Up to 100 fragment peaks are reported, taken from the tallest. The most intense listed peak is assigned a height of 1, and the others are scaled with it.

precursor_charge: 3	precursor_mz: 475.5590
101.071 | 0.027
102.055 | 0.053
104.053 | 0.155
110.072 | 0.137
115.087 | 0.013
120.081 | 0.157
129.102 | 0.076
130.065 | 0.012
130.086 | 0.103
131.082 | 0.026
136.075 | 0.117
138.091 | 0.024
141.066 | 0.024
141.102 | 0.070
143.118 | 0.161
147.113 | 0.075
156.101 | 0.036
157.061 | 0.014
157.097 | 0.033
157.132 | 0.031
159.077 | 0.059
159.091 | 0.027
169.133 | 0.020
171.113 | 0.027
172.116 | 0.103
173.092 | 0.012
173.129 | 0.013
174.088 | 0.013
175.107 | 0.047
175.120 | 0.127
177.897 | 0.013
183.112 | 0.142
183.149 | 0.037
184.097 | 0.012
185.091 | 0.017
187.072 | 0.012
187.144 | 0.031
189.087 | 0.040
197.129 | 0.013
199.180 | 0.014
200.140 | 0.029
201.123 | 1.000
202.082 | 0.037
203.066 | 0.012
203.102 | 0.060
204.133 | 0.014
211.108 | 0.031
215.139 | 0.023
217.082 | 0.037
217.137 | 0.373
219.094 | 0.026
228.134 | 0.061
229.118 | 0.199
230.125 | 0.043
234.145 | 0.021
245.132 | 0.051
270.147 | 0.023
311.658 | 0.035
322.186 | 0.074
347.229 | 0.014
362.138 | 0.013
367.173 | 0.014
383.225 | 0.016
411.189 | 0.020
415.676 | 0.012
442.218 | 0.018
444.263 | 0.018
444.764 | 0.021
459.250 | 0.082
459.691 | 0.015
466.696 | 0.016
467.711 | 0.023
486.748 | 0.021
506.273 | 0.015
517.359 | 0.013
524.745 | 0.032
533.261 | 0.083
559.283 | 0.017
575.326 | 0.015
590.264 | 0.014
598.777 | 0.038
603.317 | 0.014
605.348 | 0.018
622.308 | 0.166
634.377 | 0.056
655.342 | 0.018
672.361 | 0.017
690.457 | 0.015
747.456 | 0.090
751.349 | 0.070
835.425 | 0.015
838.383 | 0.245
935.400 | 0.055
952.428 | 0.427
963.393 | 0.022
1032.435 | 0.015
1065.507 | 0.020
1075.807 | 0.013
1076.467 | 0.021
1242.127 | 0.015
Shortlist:
- DLMLNSEYHFR (confidence 99%)
PTMs: none; Formula: C63H93N17O19S; Calculated mass: 1423.6554 Da; Bonds covered: 9 of 10; Protein: Titin isoform X1 (ttn.1, A0AC58GHJ4); Position in protein: 8816-8826; Taxon: Danio rerio; Observed mass: 1423.655 Da
Peak labels: 102.055 (E immonium), 104.053 (M immonium), 110.072 (H immonium), 120.081 (F immonium), 136.075 (Y immonium), 174.088 (int(NS-CO)), 175.120 (y1), 189.087 (int(SE-CO)), 200.140 (int(LN-CO)), 201.123 (a2), 202.082 (int(NS)), 211.108 (b2-H2O), 217.082 (int(SE)), 217.137 (int(LM-CO)), 228.134 (int(LN)), 229.118 (b2), 230.125 (y3++), 245.132 (int(LM)), 311.658 (y4++), 322.186 (y2), 367.173 (y5-H2O++), 442.218 (y3-NH3), 459.250 (y3), 467.711 (y7-H2O++), 524.745 (y8-NH3++), 533.261 (y8++), 590.264 (y9-NH3++), 598.777 (y9++), 622.308 (y4), 751.349 (y5), 838.383 (y6), 935.400 (y7-NH3), 952.428 (y7), 1065.507 (y8)

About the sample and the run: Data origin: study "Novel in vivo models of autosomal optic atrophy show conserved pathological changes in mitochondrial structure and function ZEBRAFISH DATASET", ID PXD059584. Derived from Danio rerio. Recorded for this sample: material: larval heads. The proteins underwent trypsin digestion. Instrument = Q Exactive. Where isotope peaks gave a fragment's charge, it was converted to its singly charged m/z.